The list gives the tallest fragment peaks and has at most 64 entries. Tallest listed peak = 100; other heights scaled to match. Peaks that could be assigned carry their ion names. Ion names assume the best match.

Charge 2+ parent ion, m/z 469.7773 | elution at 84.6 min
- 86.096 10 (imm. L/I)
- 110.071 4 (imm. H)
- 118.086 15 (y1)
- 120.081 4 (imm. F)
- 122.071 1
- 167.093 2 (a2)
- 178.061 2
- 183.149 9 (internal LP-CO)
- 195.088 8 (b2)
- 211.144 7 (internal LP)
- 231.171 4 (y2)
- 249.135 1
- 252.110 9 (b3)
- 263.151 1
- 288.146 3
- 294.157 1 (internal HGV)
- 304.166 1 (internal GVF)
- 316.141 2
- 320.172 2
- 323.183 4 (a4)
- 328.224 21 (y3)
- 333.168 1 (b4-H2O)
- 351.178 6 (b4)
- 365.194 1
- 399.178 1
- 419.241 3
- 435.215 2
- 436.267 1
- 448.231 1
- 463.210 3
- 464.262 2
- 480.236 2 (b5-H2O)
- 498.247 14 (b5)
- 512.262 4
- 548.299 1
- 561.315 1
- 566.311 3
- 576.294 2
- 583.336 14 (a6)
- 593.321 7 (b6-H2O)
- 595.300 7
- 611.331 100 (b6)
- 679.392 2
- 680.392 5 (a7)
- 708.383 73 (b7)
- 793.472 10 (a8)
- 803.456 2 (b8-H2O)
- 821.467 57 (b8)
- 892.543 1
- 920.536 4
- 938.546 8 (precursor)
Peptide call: GHGVFLPLV
Confidence: almost certain
Runners-up: none
PTMs: none; Formula: C46H71N11O10; Calculated mass: 937.5385 Da; Share of listed intensity explained: 88%; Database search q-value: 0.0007; Protein: Sushi domain-containing protein 6 (SUSD6, Q92537); Species: Homo sapiens; Residues the ladder does not order: G1-H2

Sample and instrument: The sample material stems from Homo sapiens. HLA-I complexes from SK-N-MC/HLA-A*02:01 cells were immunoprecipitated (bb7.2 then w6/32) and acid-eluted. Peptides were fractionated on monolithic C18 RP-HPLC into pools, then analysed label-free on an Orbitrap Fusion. Data were acquired on peptides that had not been treated with a protease. The mass spectrometer was Orbitrap Fusion.